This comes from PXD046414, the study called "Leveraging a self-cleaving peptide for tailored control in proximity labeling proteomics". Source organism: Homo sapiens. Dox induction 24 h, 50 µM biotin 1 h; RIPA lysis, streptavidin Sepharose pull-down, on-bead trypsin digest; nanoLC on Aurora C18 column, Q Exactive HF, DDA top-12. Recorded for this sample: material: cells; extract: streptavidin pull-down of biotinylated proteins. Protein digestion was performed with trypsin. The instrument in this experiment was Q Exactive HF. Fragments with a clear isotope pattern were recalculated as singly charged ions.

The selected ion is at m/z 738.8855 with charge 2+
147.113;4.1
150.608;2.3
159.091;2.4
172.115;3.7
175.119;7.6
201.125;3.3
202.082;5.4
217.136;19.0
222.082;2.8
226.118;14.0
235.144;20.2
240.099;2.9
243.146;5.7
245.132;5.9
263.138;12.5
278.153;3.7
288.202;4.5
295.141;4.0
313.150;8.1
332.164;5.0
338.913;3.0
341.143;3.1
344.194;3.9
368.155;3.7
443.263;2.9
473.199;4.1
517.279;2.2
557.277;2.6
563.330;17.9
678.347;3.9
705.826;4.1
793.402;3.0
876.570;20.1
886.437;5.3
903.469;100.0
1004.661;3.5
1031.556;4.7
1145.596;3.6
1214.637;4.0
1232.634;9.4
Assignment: MLSNKPQDFQIR (99%)
Modified residues: none | Formula: C64H105N19O19S | Precursor mass error: +0.7 ppm | Protein match: Myoferlin (MYOF, Q9NZM1) | Protein's organism: Homo sapiens | Order not shown by the fragments: M1-L2, P6-Q7, F9-Q10
Fragment annotation:
147.113;4.1 <?>
150.608;2.3 <?>
159.091;2.4 <?>
172.115;3.7 <?>
175.119;7.6 <y1>
201.125;3.3 <int(LS)>
202.082;5.4 <int(SN)>
217.136;19.0 <a2>
222.082;2.8 <?>
226.118;14.0 <int(PQ)>
235.144;20.2 <?>
240.099;2.9 <?>
243.146;5.7 <int(NK)>
245.132;5.9 <b2>
263.138;12.5 <?>
278.153;3.7 <?>
288.202;4.5 <y2>
295.141;4.0 <?>
313.150;8.1 <?>
332.164;5.0 <b3>
338.913;3.0 <?>
341.143;3.1 <int(PQD)>
344.194;3.9 <?>
368.155;3.7 <?>
443.263;2.9 <int(LSNK)>
473.199;4.1 <?>
517.279;2.2 <?>
557.277;2.6 <b5-NH3>
563.330;17.9 <y4>
678.347;3.9 <y5>
705.826;4.1 <?>
793.402;3.0 <?>
876.570;20.1 <?>
886.437;5.3 <y7-NH3>
903.469;100.0 <y7>
1004.661;3.5 <?>
1031.556;4.7 <y8>
1145.596;3.6 <y9>
1214.637;4.0 <y10-H2O>
1232.634;9.4 <y10>